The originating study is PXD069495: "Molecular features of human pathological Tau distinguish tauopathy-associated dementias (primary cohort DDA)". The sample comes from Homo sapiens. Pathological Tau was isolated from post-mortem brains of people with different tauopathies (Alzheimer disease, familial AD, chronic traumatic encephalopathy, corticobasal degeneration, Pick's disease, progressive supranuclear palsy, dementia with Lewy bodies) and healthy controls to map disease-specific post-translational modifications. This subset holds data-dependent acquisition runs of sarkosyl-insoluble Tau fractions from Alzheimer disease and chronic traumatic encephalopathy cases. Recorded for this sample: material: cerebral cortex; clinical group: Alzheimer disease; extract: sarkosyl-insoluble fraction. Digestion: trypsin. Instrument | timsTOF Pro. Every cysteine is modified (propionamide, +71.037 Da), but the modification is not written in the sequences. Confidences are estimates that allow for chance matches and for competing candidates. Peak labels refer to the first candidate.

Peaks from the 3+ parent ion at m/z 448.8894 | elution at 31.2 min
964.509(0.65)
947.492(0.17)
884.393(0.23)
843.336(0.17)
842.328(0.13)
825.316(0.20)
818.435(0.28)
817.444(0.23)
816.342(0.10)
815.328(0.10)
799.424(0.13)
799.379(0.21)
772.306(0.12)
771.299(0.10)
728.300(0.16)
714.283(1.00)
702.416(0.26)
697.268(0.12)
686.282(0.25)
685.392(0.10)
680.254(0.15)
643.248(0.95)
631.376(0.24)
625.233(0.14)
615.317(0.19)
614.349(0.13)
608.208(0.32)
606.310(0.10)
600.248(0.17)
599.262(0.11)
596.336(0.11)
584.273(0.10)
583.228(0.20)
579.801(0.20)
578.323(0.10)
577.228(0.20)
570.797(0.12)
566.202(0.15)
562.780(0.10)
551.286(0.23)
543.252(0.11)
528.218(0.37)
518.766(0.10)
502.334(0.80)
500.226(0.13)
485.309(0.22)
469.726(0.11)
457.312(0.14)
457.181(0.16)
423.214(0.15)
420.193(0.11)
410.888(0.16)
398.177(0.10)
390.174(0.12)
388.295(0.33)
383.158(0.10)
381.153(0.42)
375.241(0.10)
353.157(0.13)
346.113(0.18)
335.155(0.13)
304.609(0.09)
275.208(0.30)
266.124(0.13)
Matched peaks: y2+ at 275.208 | y3+ at 388.295 | y4+ at 502.334 | y5+ at 631.376 | y6+ at 702.416 | y7+ at 817.444 | y8+ at 964.509 | y9++ at 551.286 | y10++ at 579.801 | y11++ at 615.317 | b4+ at 381.153 | b5+ at 528.218 | b6+ at 643.248 | b7+ at 714.283 | b8+ at 843.336 | y4-NH3+ at 485.309 | y5-NH3+ at 614.349 | y6-NH3+ at 685.392 | y7-H2O+ at 799.424 | y8-NH3+ at 947.492 | y10-H2O++ at 570.797 | y11-H2O++ at 606.310 | b6-H2O+ at 625.233 | b8-H2O+ at 825.316 | a4+ at 353.157 | a5+ at 500.226 | a8+ at 815.328 | AGH internal at 266.124 | GHFD internal at 457.181
Proposed sequence: DAGHFDAENIKK - firm
Elemental formula: C58H89N17O20 | Error: -0.5 ppm | Explained intensity: 62% | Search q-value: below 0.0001 | Protein: Spectrin alpha chain, non-erythrocytic 1 (SPTAN1, Q13813) | Species: Homo sapiens | Cleavage: one end was not made by the enzyme | Residues whose order the peaks leave open: none